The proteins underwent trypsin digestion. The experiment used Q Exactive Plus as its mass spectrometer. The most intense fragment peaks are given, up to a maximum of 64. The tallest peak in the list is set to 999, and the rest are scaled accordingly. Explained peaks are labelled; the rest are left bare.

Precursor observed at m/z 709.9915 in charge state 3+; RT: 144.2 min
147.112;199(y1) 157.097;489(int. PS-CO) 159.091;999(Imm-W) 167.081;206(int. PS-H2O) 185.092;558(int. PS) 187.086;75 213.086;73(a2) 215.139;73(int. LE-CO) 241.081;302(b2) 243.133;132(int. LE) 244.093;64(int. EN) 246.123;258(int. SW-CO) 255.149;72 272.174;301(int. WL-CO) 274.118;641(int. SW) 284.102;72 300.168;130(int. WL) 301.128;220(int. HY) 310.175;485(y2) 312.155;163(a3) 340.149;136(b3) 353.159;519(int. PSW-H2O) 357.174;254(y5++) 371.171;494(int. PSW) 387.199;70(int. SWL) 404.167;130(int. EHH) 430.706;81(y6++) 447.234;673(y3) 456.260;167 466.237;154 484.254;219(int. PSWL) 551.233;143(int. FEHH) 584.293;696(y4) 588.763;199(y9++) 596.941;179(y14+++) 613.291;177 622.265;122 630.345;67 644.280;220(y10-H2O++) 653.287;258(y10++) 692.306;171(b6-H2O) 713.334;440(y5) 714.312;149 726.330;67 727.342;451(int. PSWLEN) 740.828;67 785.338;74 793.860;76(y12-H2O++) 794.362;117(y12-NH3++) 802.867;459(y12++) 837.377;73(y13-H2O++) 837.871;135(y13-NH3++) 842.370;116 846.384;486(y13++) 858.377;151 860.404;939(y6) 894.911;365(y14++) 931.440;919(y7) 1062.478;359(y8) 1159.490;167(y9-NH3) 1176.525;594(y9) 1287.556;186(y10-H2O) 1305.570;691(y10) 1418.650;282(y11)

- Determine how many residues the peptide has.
  17 residues long.

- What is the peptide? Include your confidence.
  - [Gln->pyro-Glu]-QEVPSWLENMAFEHHYK (99%)